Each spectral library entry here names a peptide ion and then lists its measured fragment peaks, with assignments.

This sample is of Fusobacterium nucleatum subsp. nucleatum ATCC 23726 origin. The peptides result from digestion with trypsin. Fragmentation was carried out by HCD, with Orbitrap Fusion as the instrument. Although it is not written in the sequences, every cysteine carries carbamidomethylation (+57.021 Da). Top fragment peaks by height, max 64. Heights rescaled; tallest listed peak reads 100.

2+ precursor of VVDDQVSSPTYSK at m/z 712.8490
129.102	16	y1-H2O
130.086	7	y1-NH3
147.113	13	y1
171.115	5	?
171.149	100	a2
173.449	34	?
175.119	15	?
187.109	5	internal VS
199.108	6	internal PT
199.145	39	b2
200.146	8	b2 M+1
231.062	7	internal DD
234.145	17	y2
235.109	17	?
244.093	10	internal DQ
248.088	6	?
258.144	5	?
262.141	17	?
263.103	14	?
314.172	10	b3
330.133	8	?
332.123	9	?
343.163	7	internal DQV
344.163	8	?
345.173	5	?
359.120	24	internal DDQ
363.187	13	?
364.183	5	?
373.198	8	?
386.215	21	?
397.204	20	y3
429.199	8	b4
431.195	5	?
432.205	6	?
440.178	7	?
446.229	8	?
449.205	8	internal SPTY
450.217	28	?
458.188	21	internal VDDQ
508.243	5	?
518.220	7	?
536.235	5	?
557.256	9	b5
577.286	8	?
595.308	64	y5
597.297	16	?
621.293	7	?
648.312	88	?
664.326	6	y6-H2O
677.296	5	?
682.339	25	y6
694.315	6	?
695.289	6	?
696.310	5	?
751.356	5	y7-H2O
769.373	69	y7
868.436	31	y8
907.481	8	?
979.456	10	?
980.477	7	?
996.510	10	y9
997.490	6	?
1111.528	9	y10
1226.544	32	y11
ID confidence: 0.99

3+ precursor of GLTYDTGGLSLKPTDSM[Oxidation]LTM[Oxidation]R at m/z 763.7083
171.113	36	b2
173.452	17	?
175.119	8	y1
181.061	6	?
227.140	8	?
237.124	51	?
242.187	6	?
254.151	21	b3-H2O
265.119	10	?
272.162	26	b3
279.100	7	?
297.157	7	?
331.128	6	internal DTGG
380.149	13	internal TYD
389.221	11	?
398.208	8	?
416.216	7	?
444.213	6	?
510.245	6	y9-CH4SO^2+
513.236	12	?
531.245	6	?
532.245	7	b5-H2O
542.257	8	y9^2+
565.312	9	?
574.294	9	y10-CH4SO^2+
606.295	8	y10^2+
626.319	6	?
630.322	20	?
638.318	6	?
642.359	10	?
652.315	13	?
704.357	9	?
706.357	19	y12^2+
728.038	27	?
728.371	46	?
733.364	10	?
742.702	20	?
743.033	42	?
770.356	10	y6
787.919	11	y15-CH4SO^2+
806.436	8	?
819.919	8	y15^2+
838.444	20	y16-CH4SO^2+
863.959	12	?
870.444	13	y16^2+
887.444	7	?
895.958	24	y17-CH4SO^2+
923.461	34	?
927.958	13	y17^2+
928.462	21	y17^2+ M+1
929.452	12	?
945.492	7	?
955.489	54	?
977.482	17	y18-CH4SO^2+
1001.479	7	?
1009.485	8	y18^2+
1019.488	100	y9-CH4SO
1028.002	10	?
1028.512	14	?
1083.497	66	y9
1086.519	6	?
1147.583	16	y10-CH4SO
1211.574	9	y10
1347.692	7	y12-CH4SO
ID confidence: 0.99

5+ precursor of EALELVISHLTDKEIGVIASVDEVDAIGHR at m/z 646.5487
157.134	7	internal AL-CO
159.113	8	internal SV-CO
173.092	20	a2
173.439	18	?
175.119	12	y1
183.077	13	b2-H2O
185.128	7	internal AL
185.165	12	internal LV-CO
187.108	5	internal SV
201.087	19	b2
213.161	10	internal LV
215.102	5	?
215.140	19	internal LT
243.135	43	internal LE
245.078	15	internal DE
268.167	12	?
270.183	8	internal IGV
296.162	22	b3-H2O
302.136	7	internal SVD
312.180	7	y2
334.680	6	y6^2+
342.204	5	internal ELV
344.148	6	internal VDE
356.219	9	internal LEL
369.202	59	y3
373.173	6	internal DKE
425.206	21	b4-H2O
482.286	30	y4
506.253	9	y9^2+
538.290	9	b5-H2O
553.324	45	y5
555.789	5	y10^2+
556.293	6	y10^2+ M+1
568.823	5	?
583.328	7	?
597.330	9	?
599.302	12	y11^2+
632.859	8	?
633.356	9	?
634.819	13	y12^2+
651.343	5	?
667.362	6	?
668.353	100	y6
689.405	7	?
689.903	8	?
690.392	5	?
691.363	9	y13^2+
703.408	8	?
767.421	34	y7
769.409	11	y15^2+
795.449	6	?
824.456	5	?
879.477	7	?
894.505	6	?
896.466	23	y8
924.481	6	?
993.511	6	?
994.493	5	?
1011.493	54	y9
1080.570	7	?
1110.561	12	y10
1193.656	11	?
1197.594	19	y11
1268.625	15	y12
ID confidence: 0.99

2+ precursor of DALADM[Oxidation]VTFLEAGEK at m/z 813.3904
136.076	17	?
147.112	17	y1
147.312	4	?
148.827	4	?
157.134	5	internal AL-CO
159.077	15	a2
169.092	5	?
173.129	5	internal VT-CO
173.412	8	?
173.445	100	?
173.477	8	?
175.119	9	?
183.113	6	internal VT-H2O
185.130	7	internal AL
185.164	8	?
187.071	40	b2
199.111	5	?
201.124	7	internal VT
213.162	6	?
229.117	4	?
233.130	15	?
243.134	7	internal LE
255.138	5	?
260.199	6	?
261.125	7	?
266.521	5	?
272.162	8	a3
300.156	38	b3
319.167	7	?
333.178	13	y3
334.106	11	internal ADM[Oxidation]
371.187	5	b4
390.172	16	?
404.215	24	y4
486.219	5	b5
516.234	5	y5-NH3
533.264	16	y5
534.244	7	?
646.340	16	y6
647.320	6	?
657.304	7	?
711.867	7	?
731.379	7	?
734.829	6	?
769.393	11	?
793.409	23	y7
799.428	8	?
861.451	9	?
894.458	40	y8
914.476	8	?
916.469	8	?
934.998	10	?
970.521	9	?
993.513	22	y9
994.503	11	?
1076.565	11	y10-CH4SO
1140.574	10	y10
1191.574	14	?
1192.634	10	?
1255.603	10	y11
1262.614	11	?
1263.638	11	?
ID confidence: 0.99